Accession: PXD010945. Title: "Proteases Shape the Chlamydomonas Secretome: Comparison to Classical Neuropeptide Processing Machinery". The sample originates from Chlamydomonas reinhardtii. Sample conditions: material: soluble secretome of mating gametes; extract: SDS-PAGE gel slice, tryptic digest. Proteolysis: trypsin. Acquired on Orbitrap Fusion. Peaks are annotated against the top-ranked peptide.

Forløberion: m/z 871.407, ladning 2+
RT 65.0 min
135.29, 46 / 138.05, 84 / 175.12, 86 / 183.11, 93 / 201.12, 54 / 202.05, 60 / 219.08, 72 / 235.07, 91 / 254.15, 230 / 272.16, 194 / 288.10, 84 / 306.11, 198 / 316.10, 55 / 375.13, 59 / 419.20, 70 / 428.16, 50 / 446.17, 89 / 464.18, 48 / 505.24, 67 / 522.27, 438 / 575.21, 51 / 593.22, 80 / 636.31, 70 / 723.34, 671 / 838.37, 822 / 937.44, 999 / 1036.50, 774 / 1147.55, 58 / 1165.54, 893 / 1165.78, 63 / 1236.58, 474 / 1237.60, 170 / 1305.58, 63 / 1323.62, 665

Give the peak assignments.
937.44 y8; 1165.54 y10; 838.37 y7; 1036.50 y9; 723.34 y6; 1323.62 y12; 1236.58 y11; 522.27 y4; 254.15 b3-H2O; 306.11 int SAM(+15.99); 272.16 b3; 183.11 b2-H2O; 235.07 int M(+15.99)S; 175.12 y1; 288.10 int SAM(+15.99)-H2O; 219.08 int AM(+15.99); 636.31 y5; 419.20 b4; 505.24 y4-NH3; 201.12 b2

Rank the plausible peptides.
ISAM(+15.99)SAEVVDSNPYSR
Chance of being right: 99%
Other candidates: nothing close

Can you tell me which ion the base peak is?
The peak at m/z 937.44 is assigned to y8, which represents the last 8 residues (VDSNPYSR), charge 1+.